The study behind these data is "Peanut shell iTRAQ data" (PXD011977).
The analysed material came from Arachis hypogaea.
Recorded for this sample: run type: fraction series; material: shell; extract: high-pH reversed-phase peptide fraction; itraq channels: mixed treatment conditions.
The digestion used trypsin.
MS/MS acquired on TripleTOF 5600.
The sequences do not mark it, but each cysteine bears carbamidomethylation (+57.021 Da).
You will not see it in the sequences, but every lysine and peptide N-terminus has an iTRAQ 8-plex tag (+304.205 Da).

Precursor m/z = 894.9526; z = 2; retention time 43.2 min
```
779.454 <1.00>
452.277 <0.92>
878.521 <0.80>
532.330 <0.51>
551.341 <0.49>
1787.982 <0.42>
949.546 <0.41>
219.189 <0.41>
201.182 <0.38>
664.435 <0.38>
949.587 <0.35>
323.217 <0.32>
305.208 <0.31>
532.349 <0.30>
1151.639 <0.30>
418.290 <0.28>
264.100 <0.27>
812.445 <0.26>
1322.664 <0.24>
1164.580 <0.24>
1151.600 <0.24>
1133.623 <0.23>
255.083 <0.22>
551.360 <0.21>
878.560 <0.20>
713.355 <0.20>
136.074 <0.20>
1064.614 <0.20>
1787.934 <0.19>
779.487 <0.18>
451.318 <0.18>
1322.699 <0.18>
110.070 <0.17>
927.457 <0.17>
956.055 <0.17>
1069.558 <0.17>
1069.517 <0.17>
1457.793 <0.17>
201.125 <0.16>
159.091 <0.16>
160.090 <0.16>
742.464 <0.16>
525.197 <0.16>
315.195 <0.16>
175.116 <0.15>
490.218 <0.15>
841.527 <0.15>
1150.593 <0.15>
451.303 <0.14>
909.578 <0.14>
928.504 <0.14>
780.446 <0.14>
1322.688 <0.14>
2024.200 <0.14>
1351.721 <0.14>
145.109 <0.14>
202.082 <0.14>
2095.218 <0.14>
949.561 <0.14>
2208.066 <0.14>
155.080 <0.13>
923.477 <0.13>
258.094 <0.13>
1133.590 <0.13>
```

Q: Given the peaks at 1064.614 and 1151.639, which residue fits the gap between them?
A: Gap of 87.025 observed, consistent with residue mass 87.032 for serine (S).

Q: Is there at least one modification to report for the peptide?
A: Yes, this peptide carries deamidation on N7.

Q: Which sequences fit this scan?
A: FVIDVAN[+0.9840]SLSSSNM
Confidence in the match: 95%

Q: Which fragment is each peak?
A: 264.100 [y2]; 452.277 [b1]; 525.197 [y5]; 551.341 [b2]; 664.435 [b3]; 779.454 [b4]; 878.521 [b5]; 949.561 [b6]; 1064.614 [b7]; 1133.623 [b8-H2O]; 1151.639 [b8]; 1351.721 [b10]

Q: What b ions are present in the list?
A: b1, b2, b3, b4, b5, b6, b7, b8 and b10.

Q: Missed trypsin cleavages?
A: Zero missed sites.

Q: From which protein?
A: Enoyl reductase (ER) domain-containing protein (Ahy_B03g063593, A0A444ZXU4), residues 341 to 354.